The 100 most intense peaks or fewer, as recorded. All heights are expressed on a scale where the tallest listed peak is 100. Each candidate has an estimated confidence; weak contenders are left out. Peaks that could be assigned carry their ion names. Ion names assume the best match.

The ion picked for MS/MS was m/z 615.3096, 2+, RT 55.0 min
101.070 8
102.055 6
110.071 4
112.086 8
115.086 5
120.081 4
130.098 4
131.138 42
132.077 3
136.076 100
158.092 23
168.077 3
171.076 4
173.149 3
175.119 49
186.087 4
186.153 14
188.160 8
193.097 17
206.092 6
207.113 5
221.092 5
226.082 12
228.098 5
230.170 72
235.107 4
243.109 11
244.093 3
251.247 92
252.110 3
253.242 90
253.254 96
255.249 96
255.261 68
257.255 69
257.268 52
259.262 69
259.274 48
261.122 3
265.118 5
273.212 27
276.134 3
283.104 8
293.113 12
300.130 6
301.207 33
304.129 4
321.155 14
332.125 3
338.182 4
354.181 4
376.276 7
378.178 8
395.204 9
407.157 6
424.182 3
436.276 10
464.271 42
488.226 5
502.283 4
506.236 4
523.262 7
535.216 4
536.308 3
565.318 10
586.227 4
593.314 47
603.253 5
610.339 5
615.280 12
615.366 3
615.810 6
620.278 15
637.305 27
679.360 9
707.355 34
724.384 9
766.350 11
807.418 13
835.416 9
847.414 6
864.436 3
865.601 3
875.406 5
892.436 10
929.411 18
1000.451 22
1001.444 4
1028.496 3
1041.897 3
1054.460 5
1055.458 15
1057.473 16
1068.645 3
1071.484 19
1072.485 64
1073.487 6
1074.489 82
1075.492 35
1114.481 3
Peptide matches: none found
Observed mass: 1228.605 Da

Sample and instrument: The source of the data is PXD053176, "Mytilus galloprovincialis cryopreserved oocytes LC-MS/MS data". Species sampled: Mytilus galloprovincialis. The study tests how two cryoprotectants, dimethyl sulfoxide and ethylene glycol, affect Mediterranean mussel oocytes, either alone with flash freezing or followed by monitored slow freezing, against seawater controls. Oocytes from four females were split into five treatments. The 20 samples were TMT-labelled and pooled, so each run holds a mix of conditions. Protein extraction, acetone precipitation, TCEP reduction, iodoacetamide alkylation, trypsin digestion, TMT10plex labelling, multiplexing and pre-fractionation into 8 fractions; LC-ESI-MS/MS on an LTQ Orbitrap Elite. Sample conditions: material: oocytes; multiplexed conditions: seawater control, DMSO 1.5 M, ethylene glycol 1.5 M, each cryoprotectant with flash freezing or monitored slow freezing; fraction: 2. Digested with trypsin. Which instrument? LTQ Orbitrap Elite.